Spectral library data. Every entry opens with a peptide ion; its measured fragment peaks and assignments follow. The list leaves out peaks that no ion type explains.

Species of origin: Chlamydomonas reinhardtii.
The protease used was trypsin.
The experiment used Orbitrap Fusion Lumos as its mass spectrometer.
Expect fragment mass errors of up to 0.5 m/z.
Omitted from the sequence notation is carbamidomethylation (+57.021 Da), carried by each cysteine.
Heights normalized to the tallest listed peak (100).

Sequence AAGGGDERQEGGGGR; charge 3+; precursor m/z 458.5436
- 143.03; I=25 b2
- 158.10; I=7 y1-NH3
- 175.19; I=11 y1
- 403.18; I=18 y5
- 404.18; I=5 y5 isotope
- 408.86; I=26 y8 2+
- 464.22; I=7 y9-H2O 2+
- 473.25; I=54 y9 2+
- 530.78; I=6 y10 2+
- 532.29; I=14 y6
- 587.79; I=12 y12 2+
- 616.27; I=100 y13 2+
- 651.80; I=11 y14 2+
- 660.32; I=11 y7
How sure: very high

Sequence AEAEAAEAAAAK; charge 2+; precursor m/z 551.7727
- 129.10; I=50 y1-H2O
- 147.05; I=19 y1
- 173.04; I=79 a2
- 183.09; I=9 b2-H2O
- 201.10; I=100 b2
- 218.19; I=15 y2
- 272.17; I=48 b3
- 289.22; I=23 y3
- 360.23; I=15 y4
- 401.13; I=10 b4
- 414.20; I=21 y5-NH3
- 431.30; I=22 y5
- 560.34; I=25 y6
- 631.37; I=30 y7
- 632.46; I=14 y7 isotope
- 702.41; I=54 y8
- 703.40; I=30 y8 isotope
- 831.42; I=32 y9
- 902.53; I=45 y10
- 903.51; I=20 y10 isotope
How sure: very high

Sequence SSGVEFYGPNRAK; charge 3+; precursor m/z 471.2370
- 120.06; I=27 immonium F
- 129.08; I=94 y1-H2O
- 136.08; I=75 immonium Y
- 147.10; I=48 y1 or a2
- 157.06; I=45 b2-H2O
- 175.10; I=25 b2
- 214.10; I=16 b3-H2O
- 321.68; I=18 y6 2+
- 403.19; I=13 y7 2+
- 488.33; I=13 y4
- 585.41; I=37 y5
- 586.37; I=17 y5 isotope
- 642.38; I=100 y6
- 643.36; I=46 y6 isotope
- 805.52; I=64 y7
- 806.43; I=35 y7 isotope
- 952.56; I=32 y8
- 1081.53; I=16 y9
How sure: very high

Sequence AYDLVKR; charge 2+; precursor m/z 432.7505
- 136.07; I=100 immonium Y
- 157.12; I=7 y1-H2O
- 175.06; I=36 y1
- 207.08; I=42 a2
- 235.10; I=9 b2
- 286.17; I=11 y2-NH3
- 303.20; I=14 y2
- 350.12; I=6 b3
- 397.18; I=11 y6 2+
- 402.27; I=9 y3
- 498.34; I=6 y4-NH3
- 515.39; I=39 y4
- 630.44; I=65 y5
- 631.33; I=13 y5 isotope
How sure: very high